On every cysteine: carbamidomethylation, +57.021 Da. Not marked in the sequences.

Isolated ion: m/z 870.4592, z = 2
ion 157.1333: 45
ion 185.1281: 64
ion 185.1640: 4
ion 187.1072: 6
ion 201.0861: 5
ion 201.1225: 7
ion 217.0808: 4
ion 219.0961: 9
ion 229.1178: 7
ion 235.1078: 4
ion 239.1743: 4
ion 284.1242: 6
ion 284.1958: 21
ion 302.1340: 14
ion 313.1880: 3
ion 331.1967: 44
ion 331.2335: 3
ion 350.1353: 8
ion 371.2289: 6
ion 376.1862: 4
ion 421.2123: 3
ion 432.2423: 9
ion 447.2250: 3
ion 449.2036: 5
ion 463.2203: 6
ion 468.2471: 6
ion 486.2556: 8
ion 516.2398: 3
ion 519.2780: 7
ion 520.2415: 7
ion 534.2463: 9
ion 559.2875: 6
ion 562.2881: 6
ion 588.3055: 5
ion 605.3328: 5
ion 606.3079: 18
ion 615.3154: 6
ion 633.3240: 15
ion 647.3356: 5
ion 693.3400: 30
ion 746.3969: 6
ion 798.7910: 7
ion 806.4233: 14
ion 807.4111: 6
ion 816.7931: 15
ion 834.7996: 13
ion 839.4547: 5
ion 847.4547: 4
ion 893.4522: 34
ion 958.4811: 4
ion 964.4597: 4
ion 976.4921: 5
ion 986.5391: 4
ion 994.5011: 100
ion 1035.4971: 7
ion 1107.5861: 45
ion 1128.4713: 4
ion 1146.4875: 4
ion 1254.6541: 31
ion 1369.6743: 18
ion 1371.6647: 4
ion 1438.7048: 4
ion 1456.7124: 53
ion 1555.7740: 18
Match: AIVSDFITSLSSSTPSK (0.99)
Formula: C76H126N18O28 | Monoisotopic mass: 1738.8989 Da | Error: +2.8 ppm | Matched intensity: 79% | Cleavages seen: 13 of 16 | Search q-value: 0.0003 | Neutral mass: 1738.904 Da | Residues the ladder does not order: A1-I2, P15-K17
What each peak is:
m/z 157.1333: a2
m/z 185.1281: b2
m/z 187.1072: internal VS
m/z 201.1225: internal SL
m/z 284.1242: internal VSD-H2O
m/z 284.1958: b3
m/z 302.1340: internal VSD
m/z 313.1880: y3-H2O
m/z 331.1967: y3
m/z 350.1353: internal SDF
m/z 371.2289: b4
m/z 376.1862: internal DFI
m/z 432.2423: y4
m/z 449.2036: internal VSDF
m/z 463.2203: internal SDFI
m/z 468.2471: b5-H2O
m/z 486.2556: b5
m/z 519.2780: y5
m/z 606.3079: y6
m/z 615.3154: b6-H2O
m/z 633.3240: b6
m/z 693.3400: y7
m/z 806.4233: y8
m/z 847.4547: b8
m/z 893.4522: y9
m/z 976.4921: y10-H2O
m/z 994.5011: y10
m/z 1107.5861: y11
m/z 1254.6541: y12
m/z 1369.6743: y13
m/z 1438.7048: y14-H2O
m/z 1456.7124: y14
m/z 1555.7740: y15

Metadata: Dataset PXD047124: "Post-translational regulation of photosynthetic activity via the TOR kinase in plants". The sample comes from Nicotiana benthamiana. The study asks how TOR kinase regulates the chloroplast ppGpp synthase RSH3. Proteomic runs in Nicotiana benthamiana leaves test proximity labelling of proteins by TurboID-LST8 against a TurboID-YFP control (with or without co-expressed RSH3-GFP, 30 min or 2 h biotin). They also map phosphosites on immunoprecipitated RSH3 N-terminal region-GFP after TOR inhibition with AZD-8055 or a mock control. Recorded for this sample: material: leaf. Protease used: trypsin. These are HCD spectra acquired on Q Exactive.